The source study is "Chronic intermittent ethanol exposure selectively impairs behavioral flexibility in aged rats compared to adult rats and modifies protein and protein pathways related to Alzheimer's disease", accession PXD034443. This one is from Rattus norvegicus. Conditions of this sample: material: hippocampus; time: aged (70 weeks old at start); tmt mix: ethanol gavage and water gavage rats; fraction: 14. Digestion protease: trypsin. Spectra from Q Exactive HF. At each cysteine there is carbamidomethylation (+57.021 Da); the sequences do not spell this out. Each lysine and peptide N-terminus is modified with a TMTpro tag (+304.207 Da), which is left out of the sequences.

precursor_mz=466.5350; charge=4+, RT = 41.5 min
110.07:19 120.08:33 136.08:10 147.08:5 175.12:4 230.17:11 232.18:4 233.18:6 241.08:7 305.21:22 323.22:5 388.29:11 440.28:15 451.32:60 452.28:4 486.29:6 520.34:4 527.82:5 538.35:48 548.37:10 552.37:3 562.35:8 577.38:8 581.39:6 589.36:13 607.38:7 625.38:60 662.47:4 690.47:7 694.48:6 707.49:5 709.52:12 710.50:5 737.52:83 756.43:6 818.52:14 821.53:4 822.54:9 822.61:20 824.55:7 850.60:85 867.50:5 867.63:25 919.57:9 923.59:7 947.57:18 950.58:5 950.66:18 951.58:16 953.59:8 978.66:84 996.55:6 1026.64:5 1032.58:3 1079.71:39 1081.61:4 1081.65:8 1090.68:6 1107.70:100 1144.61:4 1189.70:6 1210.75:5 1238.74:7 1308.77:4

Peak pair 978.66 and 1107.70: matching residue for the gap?
The residue mass of glutamate (E) is 129.04, which matches the gap of 129.04.

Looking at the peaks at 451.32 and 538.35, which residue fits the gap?
Taking the difference yields 87.03, in agreement with serine (S), residue mass 87.03.

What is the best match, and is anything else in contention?
KLQEMSSK
Estimated confidence: 99%

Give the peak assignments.
tag ion	305.21
y1	451.32
y2-H2O	520.34
y2	538.35
y3-H2O	607.38
y3	625.38
a1	709.52
b1	737.52
y4	756.43
a2	822.61
b2	850.60
a3	950.66
b3	978.66
a4	1079.71
b4-NH3	1090.68
b4	1107.70
a5	1210.75
b5	1238.74